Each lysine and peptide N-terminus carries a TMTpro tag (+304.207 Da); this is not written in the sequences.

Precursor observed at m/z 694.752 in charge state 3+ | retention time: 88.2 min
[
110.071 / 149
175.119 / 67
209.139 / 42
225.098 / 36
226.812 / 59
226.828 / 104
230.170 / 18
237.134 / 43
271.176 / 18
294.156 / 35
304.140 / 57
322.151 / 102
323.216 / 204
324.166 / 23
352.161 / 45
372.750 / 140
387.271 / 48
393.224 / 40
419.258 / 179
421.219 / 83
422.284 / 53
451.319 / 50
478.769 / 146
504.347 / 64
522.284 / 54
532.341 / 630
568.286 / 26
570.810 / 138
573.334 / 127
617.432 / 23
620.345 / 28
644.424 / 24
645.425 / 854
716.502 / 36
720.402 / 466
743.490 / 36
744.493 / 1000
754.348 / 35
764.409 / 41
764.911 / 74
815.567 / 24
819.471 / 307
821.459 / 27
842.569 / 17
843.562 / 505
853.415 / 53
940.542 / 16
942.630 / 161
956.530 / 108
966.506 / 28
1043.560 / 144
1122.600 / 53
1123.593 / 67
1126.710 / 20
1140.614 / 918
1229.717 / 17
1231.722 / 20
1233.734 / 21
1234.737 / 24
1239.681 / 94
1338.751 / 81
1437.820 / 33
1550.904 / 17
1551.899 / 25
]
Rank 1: NILVVVPSHVFGEVLR [99%]
PTMs: only the fixed ones
Bonds covered: 13 of 15
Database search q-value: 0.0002
Observed mass: 2081.234 Da
Order not fixed by the main ion series: G12-E13, V14-L15
Annotation: 110.071 is imm(H), 175.119 is y1, 209.139 is HV-CO internal, 225.098 is SH internal, 237.134 is HV internal, 271.176 is y2-NH3, 304.140 is PSH-H2O internal, 322.151 is PSH internal, 324.166 is SHV internal, 387.271 is y3, 419.258 is b1, 421.219 is VPSH internal, 478.769 is y8²⁺, 504.347 is a2, 522.284 is y9²⁺, 532.341 is b2, 568.286 is PSHVF internal, 570.810 is y10²⁺, 573.334 is y5, 617.432 is a3, 620.345 is y11²⁺, 645.425 is b3, 716.502 is a4, 720.402 is y6, 744.493 is b4, 815.567 is a5, 819.471 is y7, 843.562 is b5, 942.630 is b6, 956.530 is y8, 1043.560 is y9, 1122.600 is y10-H2O, 1123.593 is y10-NH3, 1126.710 is b8, 1140.614 is y10, 1239.681 is y11, 1338.751 is y12, 1437.820 is y13, 1550.904 is y14, 1551.899 is y14 isotope

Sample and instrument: Proteins were proteolysed with trypsin. Recorded on Orbitrap Fusion Lumos.